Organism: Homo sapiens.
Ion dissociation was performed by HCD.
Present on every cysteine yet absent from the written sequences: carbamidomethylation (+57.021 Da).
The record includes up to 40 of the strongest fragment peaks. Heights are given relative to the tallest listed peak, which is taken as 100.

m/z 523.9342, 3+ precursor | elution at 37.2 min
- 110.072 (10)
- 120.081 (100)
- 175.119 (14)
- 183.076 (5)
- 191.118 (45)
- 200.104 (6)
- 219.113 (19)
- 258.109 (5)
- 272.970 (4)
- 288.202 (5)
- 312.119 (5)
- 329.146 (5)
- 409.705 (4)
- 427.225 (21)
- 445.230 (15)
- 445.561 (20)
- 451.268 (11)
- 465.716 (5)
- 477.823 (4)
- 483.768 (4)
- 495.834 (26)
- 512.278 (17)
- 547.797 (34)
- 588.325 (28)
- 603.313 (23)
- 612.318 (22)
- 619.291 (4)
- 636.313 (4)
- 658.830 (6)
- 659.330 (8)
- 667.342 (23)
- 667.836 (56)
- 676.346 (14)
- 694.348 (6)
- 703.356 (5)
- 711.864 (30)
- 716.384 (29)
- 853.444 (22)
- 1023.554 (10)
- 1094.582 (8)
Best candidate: FAQEAGLHQHYIR
Certainty: firm, 99%
Mods: none; Molecular formula: C71H104N22O19; Theoretical neutral mass: 1568.7848 Da; Error: -2.6 ppm; Explained intensity: 83%; From protein: Zinc finger protein 576 (ZNF576, Q9H609); Position in protein: 152-164; Neutral mass: 1568.781 Da
What each peak is: Imm-H (110.07), Imm-F (120.08), y1 (175.12), a2 (191.12), internal AQ (200.10), b2 (219.11), internal QE (258.11), y2 (288.20), internal AQE (329.15), y6^2 (427.23), y3 (451.27), y7^2 (483.77), y8^2 (512.28), y9^2 (547.80), y4 (588.33), y10-H2O^2 (603.31), y10^2 (612.32), y11-H2O^2 (667.34), y11-NH3^2 (667.84), y11^2 (676.35), y12-NH3^2 (703.36), y12^2 (711.86), y5 (716.38), y6 (853.44), y8 (1023.55), y9 (1094.58)